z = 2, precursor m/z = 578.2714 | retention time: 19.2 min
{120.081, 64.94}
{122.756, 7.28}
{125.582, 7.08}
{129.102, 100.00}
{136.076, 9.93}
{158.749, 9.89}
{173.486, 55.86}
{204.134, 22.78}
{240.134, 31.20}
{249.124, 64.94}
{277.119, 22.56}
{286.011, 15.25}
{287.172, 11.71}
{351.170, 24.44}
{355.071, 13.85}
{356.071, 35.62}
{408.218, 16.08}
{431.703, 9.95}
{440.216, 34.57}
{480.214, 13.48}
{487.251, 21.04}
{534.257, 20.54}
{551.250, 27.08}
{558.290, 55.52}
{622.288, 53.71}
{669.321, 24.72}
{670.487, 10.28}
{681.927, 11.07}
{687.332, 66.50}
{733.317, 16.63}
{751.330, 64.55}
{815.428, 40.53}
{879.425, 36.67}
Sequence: FEKEAAEM(ox)GK
Confidence: 0.99
Precursor mass error: +0.4 ppm
Share of listed intensity explained: 77%
Neutral mass: 1154.528 Da
Matched peaks: 129.102 (y1-H2O), 687.332 (y7-CH4SO), 120.081 (immonium F), 249.124 (a2), 751.330 (y7), 558.290 (y6-CH4SO), 622.288 (y6), 815.428 (y8-CH4SO), 879.425 (y8), 440.216 (y8^2+), 551.250 (y5), 351.170 (y3), 204.134 (y2), 277.119 (b2), 487.251 (y5-CH4SO), 534.257 (b4), 733.317 (y7-H2O), 408.218 (y8-CH4SO^2+), 480.214 (y4), 287.172 (y3-CH4SO), 431.703 (y8-NH3^2+)

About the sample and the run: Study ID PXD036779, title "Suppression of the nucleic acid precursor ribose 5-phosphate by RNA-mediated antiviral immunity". Material from Homo sapiens was analysed. The study asks how the antiviral kinase PKR changes host glucose metabolism, and proposes that it phosphorylates and inhibits ribose 5-phosphate isomerase A (RPIA). In this proteomics part, split-Venus-tagged RPIA was co-expressed in PKR-suppressed HEK293 cells with either wild-type PKR or kinase-dead PKR (K296R). Complexes were captured by GFP-Trap to map phosphorylated residues. Sample details: strain: HEK293 (PKR suppressed); material: cells; time: 48 h after transfection; extract: GFP-Trap pull-down, tryptic digest. Protein cleavage by trypsin. Mass spectrometer used: Orbitrap Fusion.